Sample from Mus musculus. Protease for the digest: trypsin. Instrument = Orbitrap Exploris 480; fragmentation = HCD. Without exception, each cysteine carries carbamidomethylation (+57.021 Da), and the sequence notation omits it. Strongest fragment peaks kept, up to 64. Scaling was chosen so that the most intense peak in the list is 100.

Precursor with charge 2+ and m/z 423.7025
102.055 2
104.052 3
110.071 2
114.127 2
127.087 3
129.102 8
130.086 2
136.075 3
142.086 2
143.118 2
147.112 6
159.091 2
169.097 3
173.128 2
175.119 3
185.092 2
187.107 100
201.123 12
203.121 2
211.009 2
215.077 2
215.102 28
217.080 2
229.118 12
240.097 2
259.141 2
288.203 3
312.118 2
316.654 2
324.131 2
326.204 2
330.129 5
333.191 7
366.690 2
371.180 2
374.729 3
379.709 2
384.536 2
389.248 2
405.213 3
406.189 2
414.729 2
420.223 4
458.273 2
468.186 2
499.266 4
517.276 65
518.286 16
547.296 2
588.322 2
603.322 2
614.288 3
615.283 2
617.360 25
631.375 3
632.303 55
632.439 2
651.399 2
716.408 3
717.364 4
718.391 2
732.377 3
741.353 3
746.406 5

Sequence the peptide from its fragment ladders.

The precursor ion (m/z 423.7025, charge 2+) has a neutral mass of 845.390 Da.

We read the y series from the C-terminus, starting from water plus a proton (19.018):
y1 147.112: +128.094 = K
y2 333.191: +186.079 = W
y3 420.223: +87.032 = S
y4 517.276: +97.053 = P
y5 632.303: +115.027 = D
Step from the final y ion to the whole peptide (MH+): 214.09 = a mass that would fit D + V

b series, N-terminal end first, starting from the mass of a proton (1.007):
b2 215.102: +214.095 = a mass that would fit D + V
b3 330.129: +115.027 = D

Result: [gap 214.095]DPSWK, incomplete where a mass is shown.

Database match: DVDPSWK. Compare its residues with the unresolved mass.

214.095 = DV (calculated 214.095)
Its calculated mass is 845.392 Da, and the precursor gives 845.390.

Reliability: 0.99
Peak assignments: y1-H2O = 129.102 | y1-NH3 = 130.086 | y1 = 147.112 | imm. W = 159.091 | int. PS = 185.092 | a2 = 187.107 | b2 = 215.102 | y4++ = 259.141 | b3-H2O = 312.118 | y5++ = 316.654 | b3 = 330.129 | y2 = 333.191 | y3 = 420.223 | y4-H2O = 499.266 | y4 = 517.276 | y5-H2O = 614.288 | y5 = 632.303